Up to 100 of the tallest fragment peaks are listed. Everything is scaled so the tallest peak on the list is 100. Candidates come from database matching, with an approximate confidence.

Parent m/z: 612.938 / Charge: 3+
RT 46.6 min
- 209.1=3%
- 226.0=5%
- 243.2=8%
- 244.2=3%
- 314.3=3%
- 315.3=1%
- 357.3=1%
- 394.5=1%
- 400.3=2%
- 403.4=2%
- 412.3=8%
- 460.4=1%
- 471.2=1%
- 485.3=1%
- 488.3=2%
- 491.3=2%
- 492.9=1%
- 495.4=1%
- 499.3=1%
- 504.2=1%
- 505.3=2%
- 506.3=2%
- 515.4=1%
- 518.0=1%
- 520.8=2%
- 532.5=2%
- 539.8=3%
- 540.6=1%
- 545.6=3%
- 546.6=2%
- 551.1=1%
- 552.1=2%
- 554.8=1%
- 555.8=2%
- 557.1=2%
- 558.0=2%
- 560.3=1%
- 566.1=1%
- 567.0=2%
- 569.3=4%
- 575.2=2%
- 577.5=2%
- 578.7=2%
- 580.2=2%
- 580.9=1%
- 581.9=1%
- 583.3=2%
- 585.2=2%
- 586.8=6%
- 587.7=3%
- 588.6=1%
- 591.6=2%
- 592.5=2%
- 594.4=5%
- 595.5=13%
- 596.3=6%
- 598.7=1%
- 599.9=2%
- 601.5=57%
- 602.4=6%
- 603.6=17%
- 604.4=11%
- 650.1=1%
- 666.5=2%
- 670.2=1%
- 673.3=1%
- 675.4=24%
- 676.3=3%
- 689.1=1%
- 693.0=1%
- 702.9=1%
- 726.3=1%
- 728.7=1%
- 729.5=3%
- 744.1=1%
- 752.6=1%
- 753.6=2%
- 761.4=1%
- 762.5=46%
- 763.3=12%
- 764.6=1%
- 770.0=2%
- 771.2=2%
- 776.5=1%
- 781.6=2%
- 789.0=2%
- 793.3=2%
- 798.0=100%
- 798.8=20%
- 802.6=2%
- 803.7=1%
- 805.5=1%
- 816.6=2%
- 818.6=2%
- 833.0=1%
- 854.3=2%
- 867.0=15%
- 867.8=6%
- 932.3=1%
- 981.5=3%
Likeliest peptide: NQAC[+71.0371]GSDGLDC[+57.0215]LDNKR
P(correct): 90%
Modified residues: propionamide on C4 and carbamidomethylation on C11; Formula: C70H117N25O29S2; Calculated mass: 1835.7890 Da; Explained intensity: 40%; Bonds covered: 4 of 15; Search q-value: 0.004; Precursor neutral mass: 1835.792 Da; Order not fixed by the main ion series: N1-Q2, G5-S6, D7-R16
What each peak is: b2 243.2 | b3 314.3 | y3-NH3 400.3 | b4 488.3 | y10^2+ 603.6 | y12^2+ 675.4 | y13^2+ 762.5 | y14^2+ 798.0

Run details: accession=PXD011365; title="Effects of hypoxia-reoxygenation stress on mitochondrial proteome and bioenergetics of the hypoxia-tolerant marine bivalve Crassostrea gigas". Source organism: Magallana gigas. Sample details: material: gill mitochondria; extract: phosphoprotein-enriched mitochondrial proteins. Protease: trypsin. The data were collected using CID fragmentation. Fragment tolerance: 0.5 m/z.